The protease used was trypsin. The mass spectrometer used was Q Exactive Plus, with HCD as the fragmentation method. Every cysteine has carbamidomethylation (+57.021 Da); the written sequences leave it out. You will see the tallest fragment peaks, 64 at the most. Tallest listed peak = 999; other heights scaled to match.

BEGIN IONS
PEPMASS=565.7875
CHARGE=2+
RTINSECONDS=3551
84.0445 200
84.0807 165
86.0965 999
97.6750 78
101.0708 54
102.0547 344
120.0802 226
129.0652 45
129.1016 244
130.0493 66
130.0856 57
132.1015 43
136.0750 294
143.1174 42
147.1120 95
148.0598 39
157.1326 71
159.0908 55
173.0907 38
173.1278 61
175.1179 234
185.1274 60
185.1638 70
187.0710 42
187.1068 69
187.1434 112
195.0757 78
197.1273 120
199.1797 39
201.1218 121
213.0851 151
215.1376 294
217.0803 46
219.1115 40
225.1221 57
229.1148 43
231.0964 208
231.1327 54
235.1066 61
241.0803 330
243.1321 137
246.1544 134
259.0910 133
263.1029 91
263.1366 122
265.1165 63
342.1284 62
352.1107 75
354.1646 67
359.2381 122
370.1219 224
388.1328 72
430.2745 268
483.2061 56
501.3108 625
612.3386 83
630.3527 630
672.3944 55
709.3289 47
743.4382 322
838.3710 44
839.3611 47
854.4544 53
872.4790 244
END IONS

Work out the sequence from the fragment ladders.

Converting the precursor at m/z 565.7875 (2+) to neutral mass gives 1129.560 Da.

y series (read from the C-terminus; start 19.018, water plus a proton):
y1 175.1179: +156.1001 = R
y2 246.1544: +71.0365 = A
y3 359.2381: +113.0837 = L/I
y4 430.2745: +71.0364 = A
y5 501.3108: +71.0363 = A
y6 630.3527: +129.0419 = a gap consistent with E
y7 743.4382: +113.0855 = L/I
y8 872.4790: +129.0408 = E
Subtract the last y ion from the whole peptide (MH+): 258.09 = a gap consistent with E + E

Stepping through the b ions from the N-terminus, beginning from a proton (1.007):
b2 259.0910: +258.0837 = a gap consistent with E + E
b3 388.1328: +129.0418 = E

Partial sequence: [258.0837]EL[129.0419]AALAR. Read L as L or I.

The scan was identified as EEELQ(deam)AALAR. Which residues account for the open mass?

- EE: calculated 258.085, observed 258.0837
- Q(deam): calculated 129.043, observed 129.0419
Its calculated mass is 1129.562 Da, and the precursor gives 1129.560.

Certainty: firm, 99%
Peak assignments: 84.0445 is E-H2O immonium | 86.0965 is L/I immonium | 102.0547 is a1 | 157.1326 is int AL-CO | 175.1179 is y1 | 185.1274 is int AL | 215.1376 is int EL-CO | 225.1221 is int EL-H2O | 231.0964 is a2 | 241.0803 is b2-H2O | 243.1321 is int EL | 246.1544 is y2 | 259.0910 is b2 | 359.2381 is y3 | 370.1219 is b3-H2O | 388.1328 is b3 | 430.2745 is y4 | 483.2061 is b4-H2O | 501.3108 is y5 | 630.3527 is y6 | 743.4382 is y7 | 872.4790 is y8